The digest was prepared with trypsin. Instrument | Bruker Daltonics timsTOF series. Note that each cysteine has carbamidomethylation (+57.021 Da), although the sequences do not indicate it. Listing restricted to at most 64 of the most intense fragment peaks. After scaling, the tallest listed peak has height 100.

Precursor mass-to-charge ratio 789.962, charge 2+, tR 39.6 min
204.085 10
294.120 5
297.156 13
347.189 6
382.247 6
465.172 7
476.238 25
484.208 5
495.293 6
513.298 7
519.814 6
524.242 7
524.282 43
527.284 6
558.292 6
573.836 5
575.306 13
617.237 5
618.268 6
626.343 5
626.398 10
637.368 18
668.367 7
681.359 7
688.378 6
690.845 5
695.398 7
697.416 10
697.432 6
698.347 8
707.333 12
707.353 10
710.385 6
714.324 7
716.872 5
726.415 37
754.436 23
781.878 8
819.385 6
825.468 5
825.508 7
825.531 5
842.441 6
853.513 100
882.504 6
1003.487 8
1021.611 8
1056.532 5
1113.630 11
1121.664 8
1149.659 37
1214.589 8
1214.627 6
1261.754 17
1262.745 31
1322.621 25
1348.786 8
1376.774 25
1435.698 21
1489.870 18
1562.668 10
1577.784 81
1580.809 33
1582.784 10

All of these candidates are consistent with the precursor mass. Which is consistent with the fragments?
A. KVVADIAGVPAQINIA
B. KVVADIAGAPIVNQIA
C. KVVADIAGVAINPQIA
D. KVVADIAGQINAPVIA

(A)
Match counts for b and y ions: 13 for A, 8 for B, 10 for C and 8 for D.

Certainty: very strong, 99%
Identified fragments:
- y7, 726.415
- y8, 825.468
- y9, 882.504
- b5, 513.298
- b6, 626.398
- b7, 697.432
- b8, 754.436
- b9, 853.513
- b11, 1021.611
- b12, 1149.659
- b13, 1262.745
- b14, 1376.774
- b15, 1489.870
- b5-H2O, 495.293
- a12, 1121.664
- a14, 1348.786
- PAQ internal, 297.156
- PAQIN internal, 524.282
- PAQINI internal, 637.368